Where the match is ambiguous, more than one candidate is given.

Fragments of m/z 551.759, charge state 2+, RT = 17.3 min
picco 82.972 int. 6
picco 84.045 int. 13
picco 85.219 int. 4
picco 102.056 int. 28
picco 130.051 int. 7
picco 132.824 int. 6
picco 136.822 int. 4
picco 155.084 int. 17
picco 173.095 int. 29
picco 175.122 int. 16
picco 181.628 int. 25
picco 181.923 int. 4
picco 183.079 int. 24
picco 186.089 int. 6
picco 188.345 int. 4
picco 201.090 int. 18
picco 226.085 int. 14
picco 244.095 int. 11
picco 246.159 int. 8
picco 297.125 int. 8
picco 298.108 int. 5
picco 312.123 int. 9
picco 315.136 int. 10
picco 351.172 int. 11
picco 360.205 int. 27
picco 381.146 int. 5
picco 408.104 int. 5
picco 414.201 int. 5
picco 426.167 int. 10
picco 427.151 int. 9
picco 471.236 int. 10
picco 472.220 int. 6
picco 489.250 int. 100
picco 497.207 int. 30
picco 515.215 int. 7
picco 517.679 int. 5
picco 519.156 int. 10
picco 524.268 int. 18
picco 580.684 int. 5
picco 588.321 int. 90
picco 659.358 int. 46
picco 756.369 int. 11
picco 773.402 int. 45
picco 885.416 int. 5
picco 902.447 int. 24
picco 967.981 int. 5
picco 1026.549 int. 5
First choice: EAENAVENAR (0.99)
Explained intensity: 80%; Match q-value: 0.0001; Measured neutral mass: 1101.503 Da
What each peak is:
picco 82.972 int. 6 = ?
picco 84.045 int. 13 = imm(E-H2O)
picco 85.219 int. 4 = ?
picco 102.056 int. 28 = a1+
picco 130.051 int. 7 = ?
picco 132.824 int. 6 = ?
picco 136.822 int. 4 = ?
picco 155.084 int. 17 = ?
picco 173.095 int. 29 = a2+
picco 175.122 int. 16 = y1+
picco 181.628 int. 25 = ?
picco 181.923 int. 4 = ?
picco 183.079 int. 24 = b2-H2O+
picco 186.089 int. 6 = internal-NA
picco 188.345 int. 4 = ?
picco 201.090 int. 18 = b2+
picco 226.085 int. 14 = internal-EN-H2O
picco 244.095 int. 11 = internal-EN
picco 246.159 int. 8 = y2+
picco 297.125 int. 8 = internal-AEN-H2O
picco 298.108 int. 5 = ?
picco 312.123 int. 9 = b3-H2O+
picco 315.136 int. 10 = internal-AEN
picco 351.172 int. 11 = ?
picco 360.205 int. 27 = y3+
picco 381.146 int. 5 = ?
picco 408.104 int. 5 = ?
picco 414.201 int. 5 = ?
picco 426.167 int. 10 = b4-H2O+
picco 427.151 int. 9 = b4-NH3+
picco 471.236 int. 10 = y4-H2O+
picco 472.220 int. 6 = y4-NH3+
picco 489.250 int. 100 = y4+
picco 497.207 int. 30 = b5-H2O+
picco 515.215 int. 7 = b5+
picco 517.679 int. 5 = ?
picco 519.156 int. 10 = ?
picco 524.268 int. 18 = ?
picco 580.684 int. 5 = ?
picco 588.321 int. 90 = y5+
picco 659.358 int. 46 = y6+
picco 756.369 int. 11 = y7-NH3+
picco 773.402 int. 45 = y7+
picco 885.416 int. 5 = y8-NH3+
picco 902.447 int. 24 = y8+
picco 967.981 int. 5 = ?
picco 1026.549 int. 5 = ?

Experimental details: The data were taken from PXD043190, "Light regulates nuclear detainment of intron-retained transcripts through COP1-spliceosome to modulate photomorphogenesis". Species sampled: Arabidopsis thaliana. The study asks how light and the E3 ligase COP1 control intron retention and nuclear detainment of intron-retained transcripts through the spliceosome during Arabidopsis seedling photomorphogenesis. For this proteomics part, tagged dominant cop1-6 suppressor proteins (DCS1–DCS6) were immunoprecipitated from overexpression lines, and co-purified proteins were identified to define the DCS interactomes and their links to the spliceosome. Sample conditions: genotype: DCS1 overexpression (YFP tag); treatment: immunoprecipitation bait DCS1 (YFP tag). The protein sample was treated with trypsin for digestion. Spectra were acquired by HCD fragmentation; the instrument was Orbitrap Fusion.